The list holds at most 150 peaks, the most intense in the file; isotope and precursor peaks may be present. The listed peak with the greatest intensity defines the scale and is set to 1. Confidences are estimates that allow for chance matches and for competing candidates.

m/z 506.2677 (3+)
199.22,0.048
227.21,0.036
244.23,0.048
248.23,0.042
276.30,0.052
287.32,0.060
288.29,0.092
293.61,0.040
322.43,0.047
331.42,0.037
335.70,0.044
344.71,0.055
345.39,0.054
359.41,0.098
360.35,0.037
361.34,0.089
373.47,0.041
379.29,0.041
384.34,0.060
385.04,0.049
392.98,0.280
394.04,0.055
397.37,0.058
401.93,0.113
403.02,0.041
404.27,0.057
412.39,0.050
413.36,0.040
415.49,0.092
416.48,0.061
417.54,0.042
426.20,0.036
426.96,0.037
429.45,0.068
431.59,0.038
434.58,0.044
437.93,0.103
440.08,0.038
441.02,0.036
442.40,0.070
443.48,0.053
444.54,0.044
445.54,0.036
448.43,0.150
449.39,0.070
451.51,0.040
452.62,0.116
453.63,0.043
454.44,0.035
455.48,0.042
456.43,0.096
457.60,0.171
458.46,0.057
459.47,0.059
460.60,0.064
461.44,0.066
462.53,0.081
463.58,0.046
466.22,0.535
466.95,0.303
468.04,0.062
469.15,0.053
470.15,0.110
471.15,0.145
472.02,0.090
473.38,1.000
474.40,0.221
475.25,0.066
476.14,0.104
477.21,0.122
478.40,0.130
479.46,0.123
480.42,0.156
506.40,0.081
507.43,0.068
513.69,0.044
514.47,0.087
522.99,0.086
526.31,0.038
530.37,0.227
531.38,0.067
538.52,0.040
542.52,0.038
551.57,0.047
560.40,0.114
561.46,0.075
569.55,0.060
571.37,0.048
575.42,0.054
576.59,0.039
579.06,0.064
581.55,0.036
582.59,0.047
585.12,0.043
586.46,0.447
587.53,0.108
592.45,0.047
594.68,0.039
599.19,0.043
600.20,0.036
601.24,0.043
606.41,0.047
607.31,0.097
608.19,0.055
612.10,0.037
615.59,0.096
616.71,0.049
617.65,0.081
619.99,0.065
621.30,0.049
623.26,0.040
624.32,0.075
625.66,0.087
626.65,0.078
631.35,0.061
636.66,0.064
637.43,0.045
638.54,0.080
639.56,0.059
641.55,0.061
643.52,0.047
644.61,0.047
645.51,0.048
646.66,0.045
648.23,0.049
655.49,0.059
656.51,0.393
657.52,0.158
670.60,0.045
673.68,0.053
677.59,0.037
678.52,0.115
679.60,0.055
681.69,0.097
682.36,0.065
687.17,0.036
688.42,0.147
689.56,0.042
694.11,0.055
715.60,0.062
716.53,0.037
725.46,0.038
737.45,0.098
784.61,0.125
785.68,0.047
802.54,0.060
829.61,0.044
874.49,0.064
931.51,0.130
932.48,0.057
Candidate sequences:
  FRE(cam)PTNEINALR [very low]
  (cam)-FREPTNEINALR [very low]
  FREPTNE(cam)INALR [very low]
The peaks do not settle the modification site.
Precursor neutral mass: 1515.781 Da
Fragment annotation (top candidate):
y2 288.29
y3 359.41
b6-H2O^2 392.98
b6^2 401.93
y7^2 415.49
b7^2 or y8^2 466.22
y4 473.38
y4+i 474.40
b8^2 522.99
y5 586.46
y5+i 587.53
y10^2 607.31
b10^2 615.59
b5 688.42
b5+i 689.56
b6 802.54
y7 829.61
b7 931.51
b7+i 932.48

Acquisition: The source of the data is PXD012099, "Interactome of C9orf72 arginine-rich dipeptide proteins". The analysed material came from Drosophila melanogaster. The protease here was trypsin. Spectra were acquired by CID fragmentation; the instrument was LTQ Orbitrap Velos. Fragment m/z values are accurate only to about 0.5.